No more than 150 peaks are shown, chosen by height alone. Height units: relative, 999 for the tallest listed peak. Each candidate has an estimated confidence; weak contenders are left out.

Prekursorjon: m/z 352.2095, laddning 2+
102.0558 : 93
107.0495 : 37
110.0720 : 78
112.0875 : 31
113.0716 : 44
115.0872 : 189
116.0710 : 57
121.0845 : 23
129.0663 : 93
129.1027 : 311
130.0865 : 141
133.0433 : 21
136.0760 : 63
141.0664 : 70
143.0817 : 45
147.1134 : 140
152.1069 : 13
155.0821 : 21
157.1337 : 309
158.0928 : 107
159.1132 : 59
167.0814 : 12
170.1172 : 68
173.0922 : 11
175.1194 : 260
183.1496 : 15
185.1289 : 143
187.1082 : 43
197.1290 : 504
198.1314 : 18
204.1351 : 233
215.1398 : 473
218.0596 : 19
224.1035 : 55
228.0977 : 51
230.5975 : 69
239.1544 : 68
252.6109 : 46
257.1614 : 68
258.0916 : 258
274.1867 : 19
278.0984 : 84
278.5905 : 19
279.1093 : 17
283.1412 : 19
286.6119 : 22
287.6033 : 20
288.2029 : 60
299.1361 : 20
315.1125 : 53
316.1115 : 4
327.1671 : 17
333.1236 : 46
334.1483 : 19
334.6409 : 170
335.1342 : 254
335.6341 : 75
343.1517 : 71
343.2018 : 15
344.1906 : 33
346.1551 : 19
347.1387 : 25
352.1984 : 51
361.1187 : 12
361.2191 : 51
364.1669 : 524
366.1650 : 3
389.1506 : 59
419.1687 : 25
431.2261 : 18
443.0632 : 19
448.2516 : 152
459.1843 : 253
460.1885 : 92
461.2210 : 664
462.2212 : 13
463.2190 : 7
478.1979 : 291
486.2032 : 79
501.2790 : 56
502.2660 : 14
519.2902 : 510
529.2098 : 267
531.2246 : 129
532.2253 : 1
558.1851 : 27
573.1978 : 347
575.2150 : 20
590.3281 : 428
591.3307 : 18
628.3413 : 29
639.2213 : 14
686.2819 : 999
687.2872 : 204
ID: LAASSVR - 0.99
PTMs: none
Elemental formula: C29H54N10O10
Calculated mass: 702.4024 Da
Error: +2.9 ppm
Cleavages seen: 6 of 6
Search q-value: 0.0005
Measured neutral mass: 702.404 Da
Matched peaks: 175.1194 y1+, 274.1867 y2+, 361.2191 y3+, 448.2516 y4+, 519.2902 y5+, 590.3281 y6+, 185.1289 b2+, 343.2018 b4+, 158.0928 y1-NH3+, 257.1614 y2-NH3+, 344.1906 y3-NH3+, 431.2261 y4-NH3+, 501.2790 y5-H2O+, 502.2660 y5-NH3+, 157.1337 a2+, 112.0875 Imm-R-NH3, 591.3307 y6+ isotope

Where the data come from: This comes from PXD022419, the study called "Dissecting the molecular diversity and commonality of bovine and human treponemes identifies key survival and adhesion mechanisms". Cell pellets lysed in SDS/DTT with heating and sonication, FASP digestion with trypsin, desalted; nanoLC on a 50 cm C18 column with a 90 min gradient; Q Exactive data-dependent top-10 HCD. Recorded for this sample: organism: Treponema sp. T19; material: cell pellet. Proteins were cut into peptides with trypsin. The instrument was Q Exactive.